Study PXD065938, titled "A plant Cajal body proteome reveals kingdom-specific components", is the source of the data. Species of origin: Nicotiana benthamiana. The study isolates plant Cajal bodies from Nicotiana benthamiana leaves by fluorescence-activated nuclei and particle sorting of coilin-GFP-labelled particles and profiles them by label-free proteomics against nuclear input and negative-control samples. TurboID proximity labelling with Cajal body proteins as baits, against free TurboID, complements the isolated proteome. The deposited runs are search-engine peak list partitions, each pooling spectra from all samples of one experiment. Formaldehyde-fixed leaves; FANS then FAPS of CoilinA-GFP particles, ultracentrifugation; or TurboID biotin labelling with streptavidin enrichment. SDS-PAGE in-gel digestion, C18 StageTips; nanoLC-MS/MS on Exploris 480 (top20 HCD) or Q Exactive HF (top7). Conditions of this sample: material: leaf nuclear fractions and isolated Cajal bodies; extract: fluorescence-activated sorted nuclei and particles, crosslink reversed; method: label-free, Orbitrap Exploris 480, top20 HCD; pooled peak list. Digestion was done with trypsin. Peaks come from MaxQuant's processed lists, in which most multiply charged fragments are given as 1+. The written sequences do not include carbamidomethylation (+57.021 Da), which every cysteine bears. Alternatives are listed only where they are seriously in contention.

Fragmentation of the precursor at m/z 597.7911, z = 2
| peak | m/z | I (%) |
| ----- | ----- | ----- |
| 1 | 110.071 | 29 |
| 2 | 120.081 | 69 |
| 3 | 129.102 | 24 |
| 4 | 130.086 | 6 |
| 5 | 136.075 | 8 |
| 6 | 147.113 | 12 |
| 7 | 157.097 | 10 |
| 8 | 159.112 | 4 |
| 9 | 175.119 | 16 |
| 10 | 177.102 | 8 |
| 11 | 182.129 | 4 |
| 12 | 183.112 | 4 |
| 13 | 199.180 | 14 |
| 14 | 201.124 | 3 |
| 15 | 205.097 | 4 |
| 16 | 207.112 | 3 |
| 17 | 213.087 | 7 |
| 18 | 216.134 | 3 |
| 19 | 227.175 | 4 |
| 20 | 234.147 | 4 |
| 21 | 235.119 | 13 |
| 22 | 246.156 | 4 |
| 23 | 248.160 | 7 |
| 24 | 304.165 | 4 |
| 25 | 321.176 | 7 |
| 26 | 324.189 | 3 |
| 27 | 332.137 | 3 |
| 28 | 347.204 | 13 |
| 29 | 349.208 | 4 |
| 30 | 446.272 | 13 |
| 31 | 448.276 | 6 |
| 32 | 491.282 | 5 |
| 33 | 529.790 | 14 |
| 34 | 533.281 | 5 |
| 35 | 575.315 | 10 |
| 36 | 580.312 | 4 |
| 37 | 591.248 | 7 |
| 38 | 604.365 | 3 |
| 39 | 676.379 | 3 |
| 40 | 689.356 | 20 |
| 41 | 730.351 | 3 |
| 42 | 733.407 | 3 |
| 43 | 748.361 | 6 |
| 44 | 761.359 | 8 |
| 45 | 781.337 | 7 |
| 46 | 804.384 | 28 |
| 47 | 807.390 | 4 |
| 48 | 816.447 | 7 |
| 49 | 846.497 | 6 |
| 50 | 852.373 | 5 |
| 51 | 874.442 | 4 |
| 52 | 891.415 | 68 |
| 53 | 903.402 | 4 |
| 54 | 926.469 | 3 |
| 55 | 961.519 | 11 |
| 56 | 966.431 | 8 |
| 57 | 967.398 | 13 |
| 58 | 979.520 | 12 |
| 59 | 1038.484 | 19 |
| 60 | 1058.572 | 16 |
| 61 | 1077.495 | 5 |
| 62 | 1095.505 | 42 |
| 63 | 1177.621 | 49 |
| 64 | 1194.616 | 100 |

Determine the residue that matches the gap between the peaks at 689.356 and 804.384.
gap=115.028; residue=aspartate (D); residue mass=115.027

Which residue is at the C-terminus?
Arginine, R.

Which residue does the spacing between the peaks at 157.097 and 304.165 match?
Observed 147.068, residue mass 147.068, matched to phenylalanine (F).

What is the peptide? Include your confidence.
VGFSDNEVTAR
Reliability: 0.99

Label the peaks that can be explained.
  120.081 imm F
  891.415 y(8)
  1095.505 y(10)
  804.384 y(7)
  129.102 a(2)
  689.356 y(6)
  1038.484 y(9)
  175.119 y(1)
  347.204 y(3)
  446.272 y(4)
  575.315 y(5)
  157.097 b(2)
  177.102 internal GF-CO
  1077.495 y(10)-H2O
  246.156 y(2)
  183.112 internal VT-H2O
  205.097 internal GF
  304.165 b(3)
  201.124 internal VT

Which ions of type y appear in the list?
y1, y2, y3, y4, y5, y6, y7, y8, y9 and y10.